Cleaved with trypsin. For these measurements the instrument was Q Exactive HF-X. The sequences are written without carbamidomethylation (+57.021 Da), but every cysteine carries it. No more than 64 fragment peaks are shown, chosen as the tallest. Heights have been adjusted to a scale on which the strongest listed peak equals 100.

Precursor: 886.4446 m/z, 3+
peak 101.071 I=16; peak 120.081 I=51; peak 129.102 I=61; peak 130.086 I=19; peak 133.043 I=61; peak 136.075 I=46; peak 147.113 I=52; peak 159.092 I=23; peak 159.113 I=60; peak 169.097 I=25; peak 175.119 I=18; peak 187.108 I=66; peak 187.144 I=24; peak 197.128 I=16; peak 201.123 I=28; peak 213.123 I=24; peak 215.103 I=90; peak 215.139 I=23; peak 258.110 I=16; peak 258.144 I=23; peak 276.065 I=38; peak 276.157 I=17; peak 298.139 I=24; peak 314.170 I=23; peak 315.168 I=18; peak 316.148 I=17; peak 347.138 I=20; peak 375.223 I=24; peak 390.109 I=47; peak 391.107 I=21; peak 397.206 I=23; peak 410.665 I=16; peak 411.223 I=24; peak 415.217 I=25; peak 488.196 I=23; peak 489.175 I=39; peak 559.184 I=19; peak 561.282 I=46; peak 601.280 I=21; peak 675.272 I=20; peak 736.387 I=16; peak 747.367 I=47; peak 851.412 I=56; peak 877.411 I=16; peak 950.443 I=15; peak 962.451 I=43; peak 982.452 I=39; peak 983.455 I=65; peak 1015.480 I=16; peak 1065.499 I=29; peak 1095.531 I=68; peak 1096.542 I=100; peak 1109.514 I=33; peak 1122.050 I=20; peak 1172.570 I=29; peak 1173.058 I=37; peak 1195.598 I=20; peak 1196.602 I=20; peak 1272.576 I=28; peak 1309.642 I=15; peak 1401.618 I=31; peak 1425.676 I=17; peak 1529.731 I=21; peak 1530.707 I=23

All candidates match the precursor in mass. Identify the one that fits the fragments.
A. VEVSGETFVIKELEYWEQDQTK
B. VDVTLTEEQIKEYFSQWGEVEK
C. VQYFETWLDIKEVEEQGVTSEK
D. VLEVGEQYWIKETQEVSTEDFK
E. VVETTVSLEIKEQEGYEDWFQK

B, that is, VDVTLTEEQIKEYFSQWGEVEK. Matched ions (b and y): 4 for A, 18 for B, 3 for C, 1 for D and 1 for E.

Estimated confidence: 90%
Fragment annotation:
Q immonium: 101.071
F immonium: 120.081
y1-H2O: 129.102
y1-NH3: 130.086
Y immonium: 136.075
y1: 147.113
W immonium: 159.092
a2: 187.108
int. TL-CO: 187.144
int. TL-H2O: 197.128
int. VT: 201.123
b2: 215.103
int. TL: 215.139
int. EQ: 258.110
y2-H2O: 258.144
y2: 276.157
int. DVT-H2O: 298.139
b3: 314.170
int. DVT: 316.148
y3: 375.223
b4-H2O: 397.206
b4: 415.217
int. TEEQ: 488.196
y5: 561.282
y6: 747.367
y14-NH3++: 877.411
y15++: 950.443
y8: 962.451
b9: 1015.480
y17++: 1065.499
y9: 1109.514
y18++: 1122.050
y19++: 1172.570
y10: 1272.576
y11: 1401.618
y12: 1529.731
Probable second peptide in the scan: SVCDNVLMDFDDLVK/2 at m/z 885.40, with b3 347.138, b6 675.272, y6 736.387, y7 851.412, y8 982.452, y9 1095.531